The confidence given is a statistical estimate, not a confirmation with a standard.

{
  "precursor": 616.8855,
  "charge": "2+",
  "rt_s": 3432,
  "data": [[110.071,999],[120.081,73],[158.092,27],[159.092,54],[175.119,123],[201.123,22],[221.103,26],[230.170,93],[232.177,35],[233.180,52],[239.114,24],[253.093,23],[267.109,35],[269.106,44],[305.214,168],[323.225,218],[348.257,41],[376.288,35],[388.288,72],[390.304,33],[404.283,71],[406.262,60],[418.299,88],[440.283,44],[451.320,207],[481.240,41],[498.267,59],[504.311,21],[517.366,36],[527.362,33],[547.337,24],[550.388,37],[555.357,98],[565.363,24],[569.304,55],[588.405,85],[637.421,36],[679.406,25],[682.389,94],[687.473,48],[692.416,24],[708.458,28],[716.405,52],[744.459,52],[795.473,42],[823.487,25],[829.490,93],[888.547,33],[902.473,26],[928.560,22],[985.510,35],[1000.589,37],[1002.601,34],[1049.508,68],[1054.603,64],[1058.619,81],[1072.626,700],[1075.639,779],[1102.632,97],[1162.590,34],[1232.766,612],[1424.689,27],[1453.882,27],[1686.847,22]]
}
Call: (+304.21)-VLAVNSIGR (90%)
Modifications: a TMTpro tag on the N-terminus
Calculated mass: 1231.7573 Da
Precursor error: -0.7 ppm
Bonds covered: 6 of 8
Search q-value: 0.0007
Order not shown by the fragments: N5-S6, I7-G8
Fragment matches:
1232.766,precursor+
305.214,cleaved tag
175.119,y1+
829.490,y8+
588.405,b3+
404.283,b1+
716.405,y7+
687.473,b4+
517.366,b2+
376.288,a1+
888.547,b6+
158.092,y1-NH3+

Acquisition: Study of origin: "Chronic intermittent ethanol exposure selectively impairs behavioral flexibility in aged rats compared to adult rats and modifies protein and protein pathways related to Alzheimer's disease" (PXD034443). This sample is of Rattus norvegicus origin. The sample: material: hippocampus; time: aged (70 weeks old at start); tmt mix: ethanol gavage and water gavage rats; fraction: 15. Digest: trypsin. The spectra were recorded on Q Exactive HF.